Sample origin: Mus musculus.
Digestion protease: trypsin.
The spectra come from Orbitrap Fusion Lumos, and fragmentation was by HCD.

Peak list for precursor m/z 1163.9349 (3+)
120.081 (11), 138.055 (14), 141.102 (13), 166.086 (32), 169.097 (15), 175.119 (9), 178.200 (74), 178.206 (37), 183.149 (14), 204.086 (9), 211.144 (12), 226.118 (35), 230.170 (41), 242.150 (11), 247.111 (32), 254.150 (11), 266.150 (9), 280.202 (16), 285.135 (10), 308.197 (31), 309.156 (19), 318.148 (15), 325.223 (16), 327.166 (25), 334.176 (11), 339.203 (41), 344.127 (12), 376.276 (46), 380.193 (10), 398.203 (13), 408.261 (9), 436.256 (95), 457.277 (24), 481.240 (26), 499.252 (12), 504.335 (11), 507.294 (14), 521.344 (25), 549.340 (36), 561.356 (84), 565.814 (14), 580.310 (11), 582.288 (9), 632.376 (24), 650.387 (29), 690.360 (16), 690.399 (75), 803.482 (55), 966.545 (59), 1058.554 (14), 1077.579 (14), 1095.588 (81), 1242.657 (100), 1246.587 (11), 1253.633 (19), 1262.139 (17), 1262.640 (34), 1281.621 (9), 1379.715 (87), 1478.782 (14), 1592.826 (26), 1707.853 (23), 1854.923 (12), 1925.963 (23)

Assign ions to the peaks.
y1 376.276 | y2 504.335 | y3 561.356 | y4 690.399 | y5 803.482 | y6 966.545 | y7 1095.588 | y8 1242.657 | y9 1379.715 | y9^2 690.360 | y10 1478.782 | y11 1592.826 | y12 1707.853 | y13 1854.923 | y14 1925.963 | y20^2 1262.139 | b2 247.111 | b3 318.148 | b23^2 1262.640 | y7-H2O 1077.579 | b3-CH4SO 254.150 | b23-H2O^2 1253.633 | internal-AP-CO 141.102 | internal-AP 169.097 | internal-PL-CO 183.149 | internal-PL 211.144 | internal-PQ 226.118 | internal-LQ 242.150 | internal-APP 266.150 | internal-HF 285.135 | internal-PPL 308.197 | internal-TPQ-H2O 309.156 | internal-TPQ 327.166 | internal-PLQ 339.203 | internal-PQTA 398.203 | internal-PPLQ 436.256 | internal-PQTAT 499.252 | internal-PPLQI 549.340 | internal-PPLQIT 650.387 | immonium F 120.081 | cleaved tag 230.170

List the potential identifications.
VM(ox)APPLQITPQTATVAFDNVHFEYIEGQK(tmt) - high, 99%

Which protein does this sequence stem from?
Iron-sulfur clusters transporter ABCB7, mitochondrial (Abcb7, Q61102), residues 458 to 486.

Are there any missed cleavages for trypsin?
No, none.

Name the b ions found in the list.
b2, b3 and b23.